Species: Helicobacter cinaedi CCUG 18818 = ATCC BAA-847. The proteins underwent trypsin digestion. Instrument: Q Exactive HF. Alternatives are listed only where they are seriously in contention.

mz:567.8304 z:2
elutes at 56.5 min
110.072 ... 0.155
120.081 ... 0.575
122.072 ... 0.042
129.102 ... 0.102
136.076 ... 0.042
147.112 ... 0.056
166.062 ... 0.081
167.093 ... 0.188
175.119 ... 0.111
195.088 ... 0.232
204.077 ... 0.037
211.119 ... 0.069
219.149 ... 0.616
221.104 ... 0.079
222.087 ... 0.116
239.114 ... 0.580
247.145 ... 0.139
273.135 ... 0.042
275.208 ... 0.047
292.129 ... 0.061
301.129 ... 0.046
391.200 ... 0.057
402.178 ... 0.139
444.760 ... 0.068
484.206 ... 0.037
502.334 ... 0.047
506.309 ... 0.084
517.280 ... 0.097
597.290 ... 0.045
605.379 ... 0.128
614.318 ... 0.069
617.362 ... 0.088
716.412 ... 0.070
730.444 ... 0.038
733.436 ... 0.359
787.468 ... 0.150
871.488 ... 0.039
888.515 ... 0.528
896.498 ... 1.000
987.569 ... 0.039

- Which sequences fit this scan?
  FVTGLDNLKK [0.99]

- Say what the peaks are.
  immonium F = 120.081; y1-H2O = 129.102; y1 = 147.112; a2 = 219.149; b2 = 247.145; y2 = 275.208; y8++ = 444.760; y4 = 502.334; y5 = 617.362; y6 = 730.444; y7 = 787.468; y8-NH3 = 871.488; y8 = 888.515

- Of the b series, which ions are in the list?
  b2.

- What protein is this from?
  Large ribosomal subunit protein uL10 (rplJ, A0AAI8MNP3), residues 146 to 155.